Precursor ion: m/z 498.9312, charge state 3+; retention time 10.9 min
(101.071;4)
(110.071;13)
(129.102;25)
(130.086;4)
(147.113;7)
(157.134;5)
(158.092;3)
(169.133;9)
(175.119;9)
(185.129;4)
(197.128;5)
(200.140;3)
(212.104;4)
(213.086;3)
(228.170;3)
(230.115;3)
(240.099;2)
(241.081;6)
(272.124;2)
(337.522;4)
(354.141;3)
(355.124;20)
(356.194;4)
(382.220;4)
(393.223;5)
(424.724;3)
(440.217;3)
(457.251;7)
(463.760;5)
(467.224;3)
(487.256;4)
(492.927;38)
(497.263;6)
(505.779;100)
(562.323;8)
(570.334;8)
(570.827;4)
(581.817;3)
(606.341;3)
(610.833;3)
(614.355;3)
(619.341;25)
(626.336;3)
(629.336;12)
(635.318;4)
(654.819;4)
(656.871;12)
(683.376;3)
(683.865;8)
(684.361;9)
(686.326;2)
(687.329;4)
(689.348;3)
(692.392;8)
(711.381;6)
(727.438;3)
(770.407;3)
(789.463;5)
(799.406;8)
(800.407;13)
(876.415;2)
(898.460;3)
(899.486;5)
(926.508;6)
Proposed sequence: QENLPQRPAAASGR
Posterior probability: 99%
Modifications: none
Elemental formula: C61H103N23O21
Calculated mass: 1493.7699 Da
Error: +1.3 ppm
Cleavages seen: 8 of 13
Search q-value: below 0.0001
Species: Akkermansia muciniphila
What each peak is:
a1 101.071
y1-NH3 158.092
y1 175.119
a2 230.115
b2-H2O 240.099
b2-NH3 241.081
b3-H2O 354.141
b3-NH3 355.124
PQR internal 382.220
y8²⁺ 393.223
b7-H2O²⁺ 424.724
y9²⁺ 457.251
b4-H2O 467.224
p-H2O³⁺ 492.927
y10-NH3²⁺ 497.263
y10²⁺ 505.779
y11²⁺ 562.323
y12-NH3²⁺ 610.833
y12²⁺ 619.341
y7 629.336
y13²⁺ 683.865
y13²⁺ M+1 684.361

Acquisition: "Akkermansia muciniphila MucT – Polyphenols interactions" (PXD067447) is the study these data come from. The specimen is from Akkermansia muciniphila ATCC BAA-835. Recorded for this sample: strain: MucT (ATCC BAA-835); material: cells; medium: basal medium; treatment: vehicle control; time: 12 h. Protease used: trypsin. Which instrument and fragmentation? Orbitrap Exploris 480 and HCD.